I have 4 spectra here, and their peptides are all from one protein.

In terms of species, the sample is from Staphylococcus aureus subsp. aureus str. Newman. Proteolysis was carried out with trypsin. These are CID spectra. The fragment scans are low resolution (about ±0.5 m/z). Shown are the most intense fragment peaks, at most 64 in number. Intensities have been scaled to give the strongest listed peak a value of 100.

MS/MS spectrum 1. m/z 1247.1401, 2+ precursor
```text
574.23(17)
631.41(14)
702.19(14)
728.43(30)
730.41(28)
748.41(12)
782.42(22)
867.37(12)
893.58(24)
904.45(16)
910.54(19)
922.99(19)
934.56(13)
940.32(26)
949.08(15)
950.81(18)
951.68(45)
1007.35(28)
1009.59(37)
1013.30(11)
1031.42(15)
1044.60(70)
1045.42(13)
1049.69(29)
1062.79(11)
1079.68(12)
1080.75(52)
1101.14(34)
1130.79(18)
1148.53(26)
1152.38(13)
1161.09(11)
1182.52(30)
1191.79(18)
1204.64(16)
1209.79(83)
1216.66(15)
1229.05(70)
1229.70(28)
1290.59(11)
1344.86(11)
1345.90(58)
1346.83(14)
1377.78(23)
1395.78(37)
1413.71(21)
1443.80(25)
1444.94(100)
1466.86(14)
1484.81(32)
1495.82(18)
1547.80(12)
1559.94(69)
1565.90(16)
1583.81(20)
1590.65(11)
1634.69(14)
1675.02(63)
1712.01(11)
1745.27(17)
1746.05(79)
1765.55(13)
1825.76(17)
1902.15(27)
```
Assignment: EYLGEGVADDVK[Label:13C(6)15N(2)]EAVQNAVETLK[Label:13C(6)15N(2)] (confident)
Ions assigned: 1444.94 y13+ | 1209.79 y11+ | 1746.05 y16+ | 1044.60 y20++ | 1559.94 y14+ | 1675.02 y15+ | 1345.90 y12+ | 1080.75 y10+ | 951.68 y18++ | 1395.78 b13-H2O+ | 1009.59 y9+ | 1101.14 y21++ | 1484.81 b14+ | 1049.69 b10+ | 730.41 b7-H2O+ | 1902.15 y18+ | 1148.53 b11+ | 893.58 y8-NH3+ | 1413.71 b13+ | 1583.81 b15+ | 910.54 y8+ | 1191.79 y11-H2O+ | 1565.90 b15-H2O+ | 949.08 b18++ | 631.41 b6-H2O+ | 1466.86 b14-H2O+ | 1346.83 y12+ isotope | 934.56 b9+ | 748.41 b7+ | 1712.01 b16+

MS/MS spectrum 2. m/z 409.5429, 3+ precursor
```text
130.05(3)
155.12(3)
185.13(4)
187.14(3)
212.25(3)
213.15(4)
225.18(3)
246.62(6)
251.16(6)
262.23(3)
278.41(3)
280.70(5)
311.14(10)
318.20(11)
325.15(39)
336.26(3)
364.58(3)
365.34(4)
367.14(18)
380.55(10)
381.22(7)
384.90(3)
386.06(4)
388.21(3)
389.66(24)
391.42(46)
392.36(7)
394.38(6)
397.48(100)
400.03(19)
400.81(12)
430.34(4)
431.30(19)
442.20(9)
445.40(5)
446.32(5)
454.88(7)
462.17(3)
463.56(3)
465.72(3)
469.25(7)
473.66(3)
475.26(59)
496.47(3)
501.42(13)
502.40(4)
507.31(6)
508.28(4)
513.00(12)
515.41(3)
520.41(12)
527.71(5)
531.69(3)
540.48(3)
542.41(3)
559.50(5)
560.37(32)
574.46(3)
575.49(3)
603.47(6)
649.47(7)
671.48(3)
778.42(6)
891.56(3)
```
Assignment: EAHSLEELYK[Label:13C(6)15N(2)] (confident)
Ions assigned: 325.15 b6-H2O++ | 560.37 y4+ | 389.66 b7-H2O++ | 431.30 y3+ | 520.41 b5-H2O+ | 318.20 y2+ | 445.40 y7++ | 155.12 y1+

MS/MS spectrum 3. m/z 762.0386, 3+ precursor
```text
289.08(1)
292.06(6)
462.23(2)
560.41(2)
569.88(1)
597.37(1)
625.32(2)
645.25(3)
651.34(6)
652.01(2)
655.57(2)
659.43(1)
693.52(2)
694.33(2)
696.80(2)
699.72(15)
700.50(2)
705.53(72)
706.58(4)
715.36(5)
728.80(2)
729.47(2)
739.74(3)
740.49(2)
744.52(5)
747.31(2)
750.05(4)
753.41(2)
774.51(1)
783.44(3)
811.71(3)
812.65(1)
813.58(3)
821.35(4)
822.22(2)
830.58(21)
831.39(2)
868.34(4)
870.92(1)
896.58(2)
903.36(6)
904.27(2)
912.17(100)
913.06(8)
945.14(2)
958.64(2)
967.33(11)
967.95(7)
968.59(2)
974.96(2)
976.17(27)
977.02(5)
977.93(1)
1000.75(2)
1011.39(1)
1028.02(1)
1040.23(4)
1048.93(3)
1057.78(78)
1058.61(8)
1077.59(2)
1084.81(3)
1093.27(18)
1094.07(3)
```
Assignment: VAYQYETQYNLHDVYEK[Label:13C(6)15N(2)]L (confident)
Ions assigned: 912.17 y14++ | 1057.78 y16++ | 705.53 y16+++ | 976.17 y15++ | 830.58 y13++ | 1093.27 y17++ | 699.72 y16-H2O+++ or y16-NH3+++ | 967.33 y15-H2O++ or y15-NH3++ | 715.36 y11++ | 813.58 b13++ | 462.23 b4+

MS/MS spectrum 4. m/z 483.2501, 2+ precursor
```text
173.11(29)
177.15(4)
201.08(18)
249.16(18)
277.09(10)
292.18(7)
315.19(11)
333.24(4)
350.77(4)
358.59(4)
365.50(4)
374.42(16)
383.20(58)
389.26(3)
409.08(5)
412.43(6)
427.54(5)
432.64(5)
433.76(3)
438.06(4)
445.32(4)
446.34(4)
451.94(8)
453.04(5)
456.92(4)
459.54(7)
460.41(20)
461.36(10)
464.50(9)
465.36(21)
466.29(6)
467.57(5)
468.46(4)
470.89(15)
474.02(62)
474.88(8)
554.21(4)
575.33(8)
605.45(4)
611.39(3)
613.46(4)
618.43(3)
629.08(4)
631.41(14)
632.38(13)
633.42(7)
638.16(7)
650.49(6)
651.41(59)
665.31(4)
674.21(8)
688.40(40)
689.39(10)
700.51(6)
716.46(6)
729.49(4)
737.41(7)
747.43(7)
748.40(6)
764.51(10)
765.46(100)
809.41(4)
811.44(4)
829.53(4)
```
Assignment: TVNPFDHK[Label:13C(6)15N(2)] (confident)
Ions assigned: 765.46 y6+ | 474.02 p-H2O++ | 651.41 y5+ | 383.20 y6++ | 173.11 a2+ | 201.08 b2+ | 374.42 y6-H2O++ | 315.19 b3+ | 674.21 b6+ | 292.18 y2+ | 747.43 y6-H2O+ | 811.44 b7+ | 554.21 y4+ | 389.26 y3-H2O+

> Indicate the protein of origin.
Glutamyl-tRNA(Gln) amidotransferase subunit A (gatA, A6QIC8).

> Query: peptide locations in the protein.
TVNPFDHK (141-148), EYLGEGVADDVKEAVQNAVETLK (266-288), EAHSLEELYK (335-344), VAYQYETQYNLHDVYEKL (468-485).

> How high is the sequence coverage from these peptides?
59 of 485 residues, which is 12%.